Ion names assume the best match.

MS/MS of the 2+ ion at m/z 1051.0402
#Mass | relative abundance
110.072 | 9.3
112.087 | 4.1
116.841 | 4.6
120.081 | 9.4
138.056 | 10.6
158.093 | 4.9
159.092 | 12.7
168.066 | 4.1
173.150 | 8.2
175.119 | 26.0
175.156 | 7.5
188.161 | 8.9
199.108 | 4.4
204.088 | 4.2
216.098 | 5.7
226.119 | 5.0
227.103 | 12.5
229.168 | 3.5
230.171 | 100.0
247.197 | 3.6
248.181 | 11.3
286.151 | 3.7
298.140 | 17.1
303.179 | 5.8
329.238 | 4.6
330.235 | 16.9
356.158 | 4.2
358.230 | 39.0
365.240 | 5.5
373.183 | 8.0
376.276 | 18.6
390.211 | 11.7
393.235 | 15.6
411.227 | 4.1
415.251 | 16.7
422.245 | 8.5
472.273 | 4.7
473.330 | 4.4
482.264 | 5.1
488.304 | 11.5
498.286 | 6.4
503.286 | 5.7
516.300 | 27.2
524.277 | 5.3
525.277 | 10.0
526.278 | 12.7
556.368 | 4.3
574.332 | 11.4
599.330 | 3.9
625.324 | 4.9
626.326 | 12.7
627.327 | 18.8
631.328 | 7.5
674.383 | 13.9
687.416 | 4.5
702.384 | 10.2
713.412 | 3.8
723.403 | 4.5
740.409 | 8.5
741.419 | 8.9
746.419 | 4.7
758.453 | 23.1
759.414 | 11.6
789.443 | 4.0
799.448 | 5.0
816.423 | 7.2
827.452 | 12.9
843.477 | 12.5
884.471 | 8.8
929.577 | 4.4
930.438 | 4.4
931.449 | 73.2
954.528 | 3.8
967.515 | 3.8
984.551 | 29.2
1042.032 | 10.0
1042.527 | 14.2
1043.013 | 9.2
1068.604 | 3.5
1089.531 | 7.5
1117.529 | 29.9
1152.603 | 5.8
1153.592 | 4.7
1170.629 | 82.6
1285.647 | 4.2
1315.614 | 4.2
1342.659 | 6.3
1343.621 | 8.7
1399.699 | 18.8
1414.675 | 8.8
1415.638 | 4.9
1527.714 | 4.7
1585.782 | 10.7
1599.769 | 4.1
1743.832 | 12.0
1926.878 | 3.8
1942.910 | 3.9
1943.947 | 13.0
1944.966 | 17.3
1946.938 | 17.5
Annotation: 175.119: y_1 | 303.179: y_2 | 390.211: y_3 | 574.332: y_5 | 687.416: y_6 | 758.453: y_7 | 984.551: y_9 | 1170.629: y_10 | 1285.647: y_11 | 1399.699: y_13 | 1585.782: y_14 | 1743.832: y_16 | 358.230: b_1 | 415.251: b_2 | 516.300: b_3 | 702.384: b_4 | 816.423: b_6 | 931.449: b_7 | 1117.529: b_8 | 1343.621: b_10 | 1414.675: b_11 | 158.093: y_1-17 | 286.151: y_2-17 | 373.183: y_3-17 | 741.419: y_7-17 | 967.515: y_9-17 | 1153.592: y_10-17 | 498.286: b_3-18 | 330.235: a_1 | 488.304: a_3 | 674.383: a_4 | 1089.531: a_8 | 1042.032: parent-18(2+) | 1042.527: parent-17(2+) | 199.108: int. PE-28 | 216.098: int. SQ | 227.103: int. PE | 298.140: int. PEA | 411.227: int. PEAL | 482.264: int. PEALA | 112.087: Imm-R-17 | 159.092: Imm-W | 230.171: cleaved tag
Putative peptide: (+229.16)-QGTWGGDWPEALAISQR, 99%
Mods: a TMT 6/10/11-plex tag on the N-terminus | Molecular formula: C91[13C]4H142N25[15N]O28 | Theoretical neutral mass: 2100.0591 Da | Share of listed intensity explained: 63% | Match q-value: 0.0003 | Protein match: IgG receptor FcRn large subunit p51 (FCGRT, P55899) | Position in protein: 147-163 | Order not fixed by the main ion series: P9-E10, A13-I14

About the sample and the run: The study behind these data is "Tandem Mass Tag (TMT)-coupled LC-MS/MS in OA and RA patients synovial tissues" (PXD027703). organism=Homo sapiens. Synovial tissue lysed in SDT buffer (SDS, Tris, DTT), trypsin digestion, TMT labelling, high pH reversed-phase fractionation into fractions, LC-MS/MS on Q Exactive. Conditions of this sample: run type: fraction series; material: synovial tissue; mixed groups: rheumatoid arthritis pools and osteoarthritis pools; extract: high pH reversed-phase peptide fraction. Digestion: trypsin. Instrument used: Q Exactive. Fragmentation used: HCD.